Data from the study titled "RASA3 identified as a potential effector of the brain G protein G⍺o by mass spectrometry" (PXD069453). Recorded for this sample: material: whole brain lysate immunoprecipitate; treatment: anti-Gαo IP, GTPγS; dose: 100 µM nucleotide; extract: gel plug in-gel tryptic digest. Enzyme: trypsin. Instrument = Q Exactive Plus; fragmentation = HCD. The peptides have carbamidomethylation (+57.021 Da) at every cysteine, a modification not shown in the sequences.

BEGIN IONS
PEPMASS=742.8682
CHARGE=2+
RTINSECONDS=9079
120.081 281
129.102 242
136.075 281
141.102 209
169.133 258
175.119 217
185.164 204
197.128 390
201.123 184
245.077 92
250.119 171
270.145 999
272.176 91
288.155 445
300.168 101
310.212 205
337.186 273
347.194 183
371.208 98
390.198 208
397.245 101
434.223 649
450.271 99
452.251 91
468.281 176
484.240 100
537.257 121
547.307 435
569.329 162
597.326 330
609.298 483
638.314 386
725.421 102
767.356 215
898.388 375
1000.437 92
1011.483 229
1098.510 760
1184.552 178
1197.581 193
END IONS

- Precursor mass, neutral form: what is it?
  It comes to 1483.722 Da, via (m/z − 1.00728) × 2.

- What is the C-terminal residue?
  Lysine, symbol K.

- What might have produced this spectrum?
  SSLVSLMETFNEK, 99%

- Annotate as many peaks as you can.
  * 120.08 = immonium F
* 129.10 = y1-H2O
* 201.12 = internal SL
* 270.15 = b3-H2O
* 288.16 = b3
* 390.20 = y3
* 569.33 = b6-H2O
* 638.31 = y5
* 767.36 = y6
* 1011.48 = y8
* 1098.51 = y9
* 1197.58 = y10

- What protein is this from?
  Cholesterol 24-hydroxylase (Cyp46a1, Q9WVK8), residues 148 to 160.